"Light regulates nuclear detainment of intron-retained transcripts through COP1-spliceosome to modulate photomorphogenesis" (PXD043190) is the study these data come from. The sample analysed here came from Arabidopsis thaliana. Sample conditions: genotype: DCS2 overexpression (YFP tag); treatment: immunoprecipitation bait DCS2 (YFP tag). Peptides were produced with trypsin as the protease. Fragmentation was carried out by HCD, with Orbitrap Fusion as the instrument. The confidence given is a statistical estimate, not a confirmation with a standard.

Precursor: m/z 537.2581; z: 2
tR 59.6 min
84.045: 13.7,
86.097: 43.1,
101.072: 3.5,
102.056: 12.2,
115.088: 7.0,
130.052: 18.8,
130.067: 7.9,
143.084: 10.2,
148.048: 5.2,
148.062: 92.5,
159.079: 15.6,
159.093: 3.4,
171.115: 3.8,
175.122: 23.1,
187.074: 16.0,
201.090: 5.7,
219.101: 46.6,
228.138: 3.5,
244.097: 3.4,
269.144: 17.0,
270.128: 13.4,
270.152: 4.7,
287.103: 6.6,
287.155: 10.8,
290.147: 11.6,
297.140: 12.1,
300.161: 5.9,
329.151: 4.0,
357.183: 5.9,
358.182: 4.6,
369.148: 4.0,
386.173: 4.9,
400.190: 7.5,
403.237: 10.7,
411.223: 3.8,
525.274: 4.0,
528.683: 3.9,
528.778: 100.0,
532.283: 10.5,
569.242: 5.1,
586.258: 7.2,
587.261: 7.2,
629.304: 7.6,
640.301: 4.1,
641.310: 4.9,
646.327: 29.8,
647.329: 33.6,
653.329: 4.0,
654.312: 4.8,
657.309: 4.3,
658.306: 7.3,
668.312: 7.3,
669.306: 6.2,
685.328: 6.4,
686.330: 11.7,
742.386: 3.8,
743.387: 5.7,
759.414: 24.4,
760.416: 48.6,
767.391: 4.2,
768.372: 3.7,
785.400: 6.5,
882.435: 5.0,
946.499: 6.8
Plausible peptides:
1. DALGNDVVAAE, 99%
PTMs: none
Calculated monoisotopic mass: 1072.5037 Da
Precursor mass error: -1.9 ppm
Intensity explained: 37%
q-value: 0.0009
Residues whose order the peaks leave open: D1-A2, N5-D6, V8-A9
Labelled peaks:
mz,ion
84.05,Imm-E-H2O
86.10,Imm-L/I
102.06,Imm-E
130.05,y1-H2O+
148.06,y1+
159.08,a2+
187.07,b2+
201.09,y2-H2O+
219.10,y2+
287.10,internal GND
300.16,b3+
329.15,internal NDV
357.18,b4+
386.17,internal GNDV
400.19,internal LGND
586.26,b6+
685.33,b7+